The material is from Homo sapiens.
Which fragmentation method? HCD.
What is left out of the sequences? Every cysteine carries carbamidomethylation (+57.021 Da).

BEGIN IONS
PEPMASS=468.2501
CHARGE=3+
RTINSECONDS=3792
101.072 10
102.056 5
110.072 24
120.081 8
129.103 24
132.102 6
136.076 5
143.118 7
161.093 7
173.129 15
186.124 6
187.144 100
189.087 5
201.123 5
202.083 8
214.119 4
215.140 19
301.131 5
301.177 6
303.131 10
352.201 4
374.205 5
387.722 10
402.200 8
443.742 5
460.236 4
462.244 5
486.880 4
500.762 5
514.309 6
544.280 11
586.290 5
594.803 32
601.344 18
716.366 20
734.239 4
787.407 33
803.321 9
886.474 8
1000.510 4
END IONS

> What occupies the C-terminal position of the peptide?
Lysine, written K.

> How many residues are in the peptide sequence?
The peptide has 13 residues.

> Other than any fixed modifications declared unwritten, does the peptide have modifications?
None.

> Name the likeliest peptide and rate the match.
1. TLTSNVADSPRNK: high

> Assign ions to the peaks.
514.31 (y4), 601.34 (y5), 301.18 (y5++), 716.37 (y6), 787.41 (y7), 886.47 (y8), 443.74 (y8++), 1000.51 (y9), 500.76 (y9++), 544.28 (y10++), 594.80 (y11++), 215.14 (b2), 129.10 (y1-H2O), 586.29 (y11-NH3++), 187.14 (a2), 462.24 (prec-H2O+++), 161.09 (internal TS-CO), 186.12 (internal NV-CO), 189.09 (internal TS), 202.08 (internal SN), 214.12 (internal NV), 303.13 (internal TSN), 402.20 (internal TSNV)